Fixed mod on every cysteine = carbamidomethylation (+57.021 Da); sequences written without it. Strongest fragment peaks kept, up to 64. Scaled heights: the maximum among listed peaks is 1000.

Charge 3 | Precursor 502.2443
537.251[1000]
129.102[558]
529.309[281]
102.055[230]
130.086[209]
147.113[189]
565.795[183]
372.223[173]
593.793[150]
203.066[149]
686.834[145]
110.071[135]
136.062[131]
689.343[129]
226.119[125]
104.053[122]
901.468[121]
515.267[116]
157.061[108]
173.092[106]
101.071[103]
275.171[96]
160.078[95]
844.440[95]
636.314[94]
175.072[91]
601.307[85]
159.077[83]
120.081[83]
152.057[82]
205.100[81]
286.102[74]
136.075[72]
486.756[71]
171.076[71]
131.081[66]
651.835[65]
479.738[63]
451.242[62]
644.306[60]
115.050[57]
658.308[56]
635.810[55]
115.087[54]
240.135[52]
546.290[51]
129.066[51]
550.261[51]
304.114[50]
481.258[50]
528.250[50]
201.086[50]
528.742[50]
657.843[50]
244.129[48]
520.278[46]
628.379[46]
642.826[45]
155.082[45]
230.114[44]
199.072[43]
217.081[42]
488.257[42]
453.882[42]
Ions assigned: 147.113 [y1 +K] | 529.309 [y4 +PRE] | 628.379 [y5 +V] | 844.440 [y7 +SE] | 901.468 [y8 +G] | 451.242 [y8++] | 486.756 [y9++ +A] | 515.267 [y10++ +G] | 565.795 [y11++ +T] | 601.307 [y12++ +A] | 651.835 [y13++ +T] | 203.066 [b2 +SD] | 304.114 [b3 +T] | 129.102 [y1-H2O] | 130.086 [y1-NH3] | 642.826 [y13-H2O++] | 286.102 [b3-H2O] | 175.072 [a2] | 230.114 [ATG internal] | 102.055 [immonium E]
Call: SDTATGAGSEVPREK (confidence 99%)
Chemical formula: C60H101N19O26; Theoretical neutral mass: 1503.7165 Da; Mass error: -3.6 ppm; Matched intensity: 39%; Cleavages seen: 10 of 14; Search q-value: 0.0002; Source protein: Regulating synaptic membrane exocytosis protein 1 (RIMS1, Q86UR5); Residues: 194-208; Taxon: Homo sapiens; Residues the ladder does not order: S1-D2, S9-E10, P12-E14

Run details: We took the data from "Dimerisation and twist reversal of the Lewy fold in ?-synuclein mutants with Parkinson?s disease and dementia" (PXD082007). The sample was taken from Homo sapiens. Recorded for this sample: material: brain; extract: sarkosyl-insoluble fraction; method: label-free LC-MS/MS, Q Exactive Plus. The digestion used trypsin. Acquired with HCD fragmentation.